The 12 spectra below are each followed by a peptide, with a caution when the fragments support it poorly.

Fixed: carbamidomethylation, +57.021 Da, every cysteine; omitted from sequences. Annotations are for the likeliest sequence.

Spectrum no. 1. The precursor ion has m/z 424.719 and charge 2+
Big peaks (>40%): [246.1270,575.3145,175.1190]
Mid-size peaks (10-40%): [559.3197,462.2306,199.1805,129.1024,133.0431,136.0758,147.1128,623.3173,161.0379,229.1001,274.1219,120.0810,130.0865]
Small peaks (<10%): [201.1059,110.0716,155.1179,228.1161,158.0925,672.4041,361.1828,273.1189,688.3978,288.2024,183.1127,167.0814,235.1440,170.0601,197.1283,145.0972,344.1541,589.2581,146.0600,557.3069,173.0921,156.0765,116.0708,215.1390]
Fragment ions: 133.04 a1 | 145.10 int(TA-CO) | 158.09 y1-NH3 | 173.09 int(TA) | 175.12 y1 | 197.13 int(LT-H2O) | 215.14 int(LT) | 246.13 a2 | 273.12 y2-NH3 | 274.12 b2 | 344.15 y3-NH3 | 361.18 y3 | 462.23 y4 | 557.31 y5-H2O | 575.31 y5 | 688.40 y6
Possible sequences:
1) CILTADR 95%
PTMs: only the fixed ones
Backbone bonds with an ion: 5 of 6
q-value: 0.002
Precursor neutral mass: 847.423 Da

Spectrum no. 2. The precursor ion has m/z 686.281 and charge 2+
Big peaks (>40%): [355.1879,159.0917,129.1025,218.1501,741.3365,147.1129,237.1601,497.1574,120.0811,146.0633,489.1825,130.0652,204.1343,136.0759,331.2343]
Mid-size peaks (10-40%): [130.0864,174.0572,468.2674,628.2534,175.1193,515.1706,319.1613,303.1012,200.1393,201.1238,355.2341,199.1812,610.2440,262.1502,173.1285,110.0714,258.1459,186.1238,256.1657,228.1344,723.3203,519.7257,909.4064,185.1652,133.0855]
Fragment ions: none made
Possible sequences: not identified
Precursor neutral mass: 1370.547 Da

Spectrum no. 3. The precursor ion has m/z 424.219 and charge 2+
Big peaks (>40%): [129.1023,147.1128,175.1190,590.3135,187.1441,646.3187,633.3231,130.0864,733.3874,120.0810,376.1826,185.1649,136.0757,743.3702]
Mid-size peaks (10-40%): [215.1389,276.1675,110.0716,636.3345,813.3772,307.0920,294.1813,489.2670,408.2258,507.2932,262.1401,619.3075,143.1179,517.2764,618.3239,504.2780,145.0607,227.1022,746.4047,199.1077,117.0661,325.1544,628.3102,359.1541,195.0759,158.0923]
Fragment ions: 120.08 F immonium | 129.10 y1-H2O | 130.09 y1-NH3 | 147.11 y1 | 195.08 b2-NH3 | 294.18 y2 | 408.23 y3 | 507.29 y4 | 618.32 y5-H2O | 619.31 y5-NH3 | 636.33 y5 | 733.39 y6
Possible sequences:
1) NPEVNFK 98%
PTMs: none
Backbone bonds with an ion: 6 of 6
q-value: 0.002
Precursor neutral mass: 846.423 Da

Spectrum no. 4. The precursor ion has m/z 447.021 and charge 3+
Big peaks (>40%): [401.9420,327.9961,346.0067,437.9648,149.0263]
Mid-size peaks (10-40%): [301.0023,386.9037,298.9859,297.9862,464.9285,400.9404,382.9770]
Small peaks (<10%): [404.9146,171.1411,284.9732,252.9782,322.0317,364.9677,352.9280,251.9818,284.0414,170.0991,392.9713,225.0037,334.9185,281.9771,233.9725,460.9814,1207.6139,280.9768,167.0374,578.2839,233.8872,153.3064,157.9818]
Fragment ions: none made
Possible sequences: no peptide assigned
Precursor neutral mass: 1338.041 Da

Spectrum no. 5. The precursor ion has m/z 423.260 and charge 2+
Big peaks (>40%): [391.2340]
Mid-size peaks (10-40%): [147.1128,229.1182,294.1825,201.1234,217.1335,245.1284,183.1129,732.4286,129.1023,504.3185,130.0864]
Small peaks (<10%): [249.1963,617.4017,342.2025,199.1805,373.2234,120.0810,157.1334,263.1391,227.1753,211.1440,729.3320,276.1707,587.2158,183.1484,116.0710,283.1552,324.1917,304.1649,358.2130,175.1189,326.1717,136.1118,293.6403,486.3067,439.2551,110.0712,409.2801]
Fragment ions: 120.08 F immonium | 129.10 y1-H2O | 130.09 y1-NH3 | 147.11 y1 | 183.15 int(LP-CO) | 199.18 int(LL-CO) | 201.12 a2 | 211.14 int(LP) | 217.13 int(PF-CO) | 227.18 int(LL) | 229.12 b2 | 245.13 int(PF) | 276.17 y2-H2O | 294.18 y2 | 324.19 b3-H2O | 342.20 b3 | 358.21 int(LPF) | 373.22 y3-H2O | 391.23 y3 | 439.26 int(DLLP) | 486.31 y4-H2O | 504.32 y4 | 617.40 y5 | 732.43 y6
Possible sequences:
1) LDLLPFK 98%
PTMs: none
Backbone bonds with an ion: 6 of 6
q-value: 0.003
Precursor neutral mass: 844.505 Da

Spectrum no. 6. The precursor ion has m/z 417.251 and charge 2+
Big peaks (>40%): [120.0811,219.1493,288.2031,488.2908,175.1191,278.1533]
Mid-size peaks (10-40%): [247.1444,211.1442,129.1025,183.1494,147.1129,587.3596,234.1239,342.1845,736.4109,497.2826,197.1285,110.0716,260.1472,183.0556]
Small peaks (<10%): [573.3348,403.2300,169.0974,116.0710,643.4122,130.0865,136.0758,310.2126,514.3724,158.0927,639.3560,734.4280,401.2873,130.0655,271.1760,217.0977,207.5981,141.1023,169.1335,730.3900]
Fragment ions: 120.08 F immonium | 129.10 y1-H2O | 130.09 y1-NH3 | 147.11 y1 | 169.13 int(VP-CO) | 183.15 int(PI-CO) | 197.13 int(VP) | 211.14 int(PI) | 219.15 a2 | 247.14 b2 | 278.15 y2 | 310.21 int(VPI) | 342.18 int(PIM) | 488.29 y4 | 587.36 y5 | 734.43 y6
Possible sequences:
1) VFVPIMK 85%
PTMs: none
Backbone bonds with an ion: 5 of 6
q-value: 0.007
Precursor neutral mass: 832.487 Da

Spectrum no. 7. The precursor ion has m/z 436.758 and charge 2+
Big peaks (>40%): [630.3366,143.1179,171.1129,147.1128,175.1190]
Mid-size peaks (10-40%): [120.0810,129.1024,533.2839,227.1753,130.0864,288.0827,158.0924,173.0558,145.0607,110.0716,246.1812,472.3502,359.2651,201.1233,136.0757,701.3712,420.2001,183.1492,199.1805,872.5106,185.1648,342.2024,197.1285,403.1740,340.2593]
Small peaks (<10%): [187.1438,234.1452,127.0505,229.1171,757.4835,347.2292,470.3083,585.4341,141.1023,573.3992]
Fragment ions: 129.10 y1-H2O | 130.09 y1-NH3 | 147.11 y1 | 246.18 y2 | 359.27 y3 | 472.35 y4 | 757.48 y7 | 872.51 precursor
Possible sequences:
1) DVADLLVK 90%
PTMs: none
Backbone bonds with an ion: 5 of 7
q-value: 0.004
Precursor neutral mass: 871.501 Da

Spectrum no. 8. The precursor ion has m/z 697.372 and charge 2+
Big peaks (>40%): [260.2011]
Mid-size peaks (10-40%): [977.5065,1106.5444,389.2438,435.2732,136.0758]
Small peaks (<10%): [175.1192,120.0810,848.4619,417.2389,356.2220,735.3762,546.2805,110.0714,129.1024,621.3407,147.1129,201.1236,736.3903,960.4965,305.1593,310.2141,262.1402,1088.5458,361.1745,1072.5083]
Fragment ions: 136.08 Y immonium | 175.12 y1 | 417.24 y3 | 546.28 y4 | 848.46 b7 | 977.51 b8
Possible sequences:
1) KIEAKYDEIER 25%
Precursor neutral mass: 1392.729 Da

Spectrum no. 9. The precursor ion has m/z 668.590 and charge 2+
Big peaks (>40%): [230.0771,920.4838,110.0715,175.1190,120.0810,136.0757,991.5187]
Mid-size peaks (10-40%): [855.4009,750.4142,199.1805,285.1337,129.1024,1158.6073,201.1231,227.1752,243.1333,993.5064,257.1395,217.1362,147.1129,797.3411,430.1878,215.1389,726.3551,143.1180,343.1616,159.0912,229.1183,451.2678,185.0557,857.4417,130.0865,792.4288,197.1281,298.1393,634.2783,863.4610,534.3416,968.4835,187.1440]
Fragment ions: none made
Possible sequences: no peptide assigned
Precursor neutral mass: 1335.165 Da

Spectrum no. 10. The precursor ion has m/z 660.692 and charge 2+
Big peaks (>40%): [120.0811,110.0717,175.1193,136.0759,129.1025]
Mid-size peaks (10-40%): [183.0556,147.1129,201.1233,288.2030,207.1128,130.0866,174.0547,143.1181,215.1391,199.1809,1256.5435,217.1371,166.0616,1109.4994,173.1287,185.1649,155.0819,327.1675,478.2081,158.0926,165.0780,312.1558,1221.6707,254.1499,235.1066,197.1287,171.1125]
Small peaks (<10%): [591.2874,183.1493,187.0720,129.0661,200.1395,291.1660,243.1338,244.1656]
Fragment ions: none made
Possible sequences: unassigned
Precursor neutral mass: 1319.369 Da

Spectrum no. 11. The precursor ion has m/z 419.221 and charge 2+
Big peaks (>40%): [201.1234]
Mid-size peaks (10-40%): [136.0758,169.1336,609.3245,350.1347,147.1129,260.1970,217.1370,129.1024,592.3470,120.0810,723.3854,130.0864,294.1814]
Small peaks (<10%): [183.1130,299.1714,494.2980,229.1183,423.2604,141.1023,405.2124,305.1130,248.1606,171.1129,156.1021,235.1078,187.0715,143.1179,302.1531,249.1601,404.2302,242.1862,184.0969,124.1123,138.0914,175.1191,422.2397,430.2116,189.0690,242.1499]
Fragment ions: 129.10 y1-H2O | 130.09 y1-NH3 | 136.08 Y immonium | 147.11 y1 | 187.07 int(DA) | 201.12 a2 | 229.12 b2 | 235.11 int(AY) | 242.19 y2-H2O | 260.20 y2 | 350.13 int(DAY) | 423.26 y3 | 494.30 y4 | 609.32 y5
Possible sequences:
1) DLDAYLK 85%
PTMs: none
Backbone bonds with an ion: 5 of 6
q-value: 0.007
Precursor neutral mass: 836.427 Da

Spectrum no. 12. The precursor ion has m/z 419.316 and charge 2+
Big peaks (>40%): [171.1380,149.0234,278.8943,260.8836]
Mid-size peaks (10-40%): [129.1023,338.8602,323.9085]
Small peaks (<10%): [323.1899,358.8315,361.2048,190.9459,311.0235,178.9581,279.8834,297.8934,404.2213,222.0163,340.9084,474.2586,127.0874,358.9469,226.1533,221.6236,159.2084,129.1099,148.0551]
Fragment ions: none made
Possible sequences: unidentified
Precursor neutral mass: 836.617 Da

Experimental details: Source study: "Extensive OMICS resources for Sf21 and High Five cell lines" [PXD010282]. The study's record names Spodoptera frugiperda and Trichoplusia ni. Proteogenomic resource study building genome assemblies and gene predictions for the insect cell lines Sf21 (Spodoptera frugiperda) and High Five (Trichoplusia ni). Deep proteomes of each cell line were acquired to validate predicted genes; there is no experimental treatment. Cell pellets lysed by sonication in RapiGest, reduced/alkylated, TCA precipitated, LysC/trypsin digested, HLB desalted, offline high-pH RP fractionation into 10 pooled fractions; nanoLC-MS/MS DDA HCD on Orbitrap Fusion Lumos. The proteins were cleaved with trypsin. Fragment peaks have been charge-reduced to 1+ wherever their charge could be determined.